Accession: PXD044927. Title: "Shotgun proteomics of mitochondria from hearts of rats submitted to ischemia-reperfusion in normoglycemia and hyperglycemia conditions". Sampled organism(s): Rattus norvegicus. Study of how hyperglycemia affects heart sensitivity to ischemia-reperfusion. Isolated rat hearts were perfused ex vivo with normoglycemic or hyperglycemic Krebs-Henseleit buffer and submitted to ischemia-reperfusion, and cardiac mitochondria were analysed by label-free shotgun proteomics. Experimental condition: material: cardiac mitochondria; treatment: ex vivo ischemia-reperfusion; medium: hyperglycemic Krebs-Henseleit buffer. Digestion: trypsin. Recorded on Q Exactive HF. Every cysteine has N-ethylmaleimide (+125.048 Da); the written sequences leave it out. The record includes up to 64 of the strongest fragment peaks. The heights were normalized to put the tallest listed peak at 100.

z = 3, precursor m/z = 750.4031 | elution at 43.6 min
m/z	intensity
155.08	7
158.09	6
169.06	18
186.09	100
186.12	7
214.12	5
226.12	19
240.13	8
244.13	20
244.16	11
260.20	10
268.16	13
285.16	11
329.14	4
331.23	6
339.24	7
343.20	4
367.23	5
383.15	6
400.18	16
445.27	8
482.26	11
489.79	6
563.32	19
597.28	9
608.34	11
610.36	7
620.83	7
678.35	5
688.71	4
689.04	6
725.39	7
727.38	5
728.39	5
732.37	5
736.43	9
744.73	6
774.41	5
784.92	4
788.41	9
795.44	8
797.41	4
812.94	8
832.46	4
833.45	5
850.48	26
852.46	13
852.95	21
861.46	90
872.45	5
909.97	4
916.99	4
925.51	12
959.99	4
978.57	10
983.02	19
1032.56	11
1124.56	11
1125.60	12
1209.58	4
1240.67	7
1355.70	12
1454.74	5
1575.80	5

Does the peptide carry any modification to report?
No, none.

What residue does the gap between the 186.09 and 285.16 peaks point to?
The residue matching the gap of 99.07 is valine (V), residue mass 99.07.

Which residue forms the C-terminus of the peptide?
Lysine, i.e. K.

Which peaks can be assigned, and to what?
260.20 is y(2); 331.23 is y(3); 445.27 is y(4); 608.34 is y(5); 736.43 is y(6); 850.48 is y(7); 978.57 is y(8); 489.79 is y(8) 2+; 563.32 is y(9) 2+; 1240.67 is y(10); 620.83 is y(10) 2+; 1355.70 is y(11); 678.35 is y(11) 2+; 1454.74 is y(12); 812.94 is y(14) 2+; 861.46 is y(15) 2+; 925.51 is y(16) 2+; 983.02 is y(17) 2+; 1032.56 is y(18) 2+; 688.71 is y(18) 3+; 186.09 is b(2); 285.16 is b(3); 400.18 is b(4); 795.44 is b(8); 1124.56 is b(11); 959.99 is b(17) 2+; 833.45 is y(7)-NH3; 852.46 is y(15)-H2O 2+; 852.95 is y(15)-NH3 2+; 916.99 is y(16)-NH3 2+; 169.06 is b(2)-NH3; 383.15 is b(4)-NH3; 158.09 is a(2); 744.73 is precursor-NH3 3+; 155.08 is int. PG; 186.12 is int. NV-CO; 214.12 is int. NV; 244.13 is int. DK; 268.16 is int. PGL; 329.14 is int. NVD; 343.20 is int. VDK; 367.23 is int. PGLV; 482.26 is int. PGLVD; 597.28 is int. PGLVDD; 689.04 is y(18) 3+ M+1

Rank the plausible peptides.
  ANVDKPGLVDDFKNKYNALK, 99%